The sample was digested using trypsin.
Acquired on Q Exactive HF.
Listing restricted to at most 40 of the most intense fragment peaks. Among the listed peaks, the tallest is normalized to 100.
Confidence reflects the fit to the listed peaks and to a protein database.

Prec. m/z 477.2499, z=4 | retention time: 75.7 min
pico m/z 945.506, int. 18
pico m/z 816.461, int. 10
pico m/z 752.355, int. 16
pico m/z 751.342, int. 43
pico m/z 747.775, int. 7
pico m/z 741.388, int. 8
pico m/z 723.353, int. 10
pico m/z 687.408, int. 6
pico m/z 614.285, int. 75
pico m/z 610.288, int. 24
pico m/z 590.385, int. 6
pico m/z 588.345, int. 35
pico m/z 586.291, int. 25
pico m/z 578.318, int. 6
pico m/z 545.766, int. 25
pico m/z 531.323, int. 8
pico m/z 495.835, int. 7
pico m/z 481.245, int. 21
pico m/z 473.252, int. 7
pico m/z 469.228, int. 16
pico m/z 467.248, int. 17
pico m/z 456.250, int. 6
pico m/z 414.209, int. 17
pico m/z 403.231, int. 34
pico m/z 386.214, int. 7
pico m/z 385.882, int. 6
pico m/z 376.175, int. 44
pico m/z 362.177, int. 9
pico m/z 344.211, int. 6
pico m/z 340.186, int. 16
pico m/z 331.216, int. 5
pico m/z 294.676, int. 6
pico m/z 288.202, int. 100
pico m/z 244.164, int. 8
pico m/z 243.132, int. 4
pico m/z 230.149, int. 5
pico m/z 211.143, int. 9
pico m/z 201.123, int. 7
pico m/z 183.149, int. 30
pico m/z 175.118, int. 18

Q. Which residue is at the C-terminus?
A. Residue: arginine (R).

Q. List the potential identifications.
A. RQEAEHPIEEVGKDLR
How sure: firm, 99%

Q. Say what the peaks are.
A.
* 175.12 = y1
* 183.15 = int PI-CO
* 211.14 = int PI
* 243.13 = int IE
* 288.20 = y2
* 294.68 = y5(2+)
* 340.19 = int PIE
* 344.21 = y6(2+)
* 376.18 = b6(2+)
* 385.88 = y10(3+)
* 386.21 = a3
* 403.23 = y3
* 414.21 = b3
* 469.23 = int PIEE
* 473.25 = y8(2+)
* 481.25 = b8(2+)
* 531.32 = y4
* 545.77 = b9(2+)
* 578.32 = y10(2+)
* 586.29 = a5
* 588.35 = y5
* 610.29 = b10(2+)
* 614.29 = b5
* 687.41 = y6
* 723.35 = a6
* 751.34 = b6
* 816.46 = y7
* 945.51 = y8